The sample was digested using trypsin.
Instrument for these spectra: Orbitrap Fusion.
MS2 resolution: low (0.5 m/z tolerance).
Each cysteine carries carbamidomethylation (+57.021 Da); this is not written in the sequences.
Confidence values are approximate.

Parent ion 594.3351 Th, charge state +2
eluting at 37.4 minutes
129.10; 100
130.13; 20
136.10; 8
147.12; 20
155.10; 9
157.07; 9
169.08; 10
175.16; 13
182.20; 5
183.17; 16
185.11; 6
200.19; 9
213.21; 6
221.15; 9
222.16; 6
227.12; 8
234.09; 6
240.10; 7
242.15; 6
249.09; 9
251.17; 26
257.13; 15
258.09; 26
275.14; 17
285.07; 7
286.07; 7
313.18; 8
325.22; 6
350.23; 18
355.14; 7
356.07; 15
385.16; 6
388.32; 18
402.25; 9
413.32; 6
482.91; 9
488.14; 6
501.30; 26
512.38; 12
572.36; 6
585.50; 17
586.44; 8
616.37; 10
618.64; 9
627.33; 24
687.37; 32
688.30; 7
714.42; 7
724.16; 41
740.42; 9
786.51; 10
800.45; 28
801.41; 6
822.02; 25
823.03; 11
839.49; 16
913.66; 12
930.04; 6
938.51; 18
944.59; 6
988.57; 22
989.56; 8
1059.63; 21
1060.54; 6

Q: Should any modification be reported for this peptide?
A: Nope.

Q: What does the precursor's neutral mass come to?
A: Mass (neutral) 1186.656 Da, computed as (m/z − 1.00728) × 2.

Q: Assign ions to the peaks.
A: 147.12 y1 +K; 275.14 y2 +Q; 388.32 y3 +L; 616.37 y5 +DL; 786.51 y7 +VA; 988.57 y9 +SD; 1059.63 y10 +A; 200.19 b2 +KA; 402.25 b4 +SD; 251.17 b5(2+) +V; 572.36 b6 +A; 800.45 b8 +DL; 913.66 b9 +L; 129.10 y1-H2O; 257.13 y2-H2O; 258.09 y2-NH3; 182.20 b2-H2O; 183.17 b2-NH3; 385.16 b4-NH3; 501.30 b5 or y4; 687.37 y6 or b7; 585.50 p-H2O(2+); 801.41 b8 isotope; 989.56 y9 isotope; 1060.54 y10 isotope

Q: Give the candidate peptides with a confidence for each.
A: KASDVADLLQK
Confidence in the match: 99%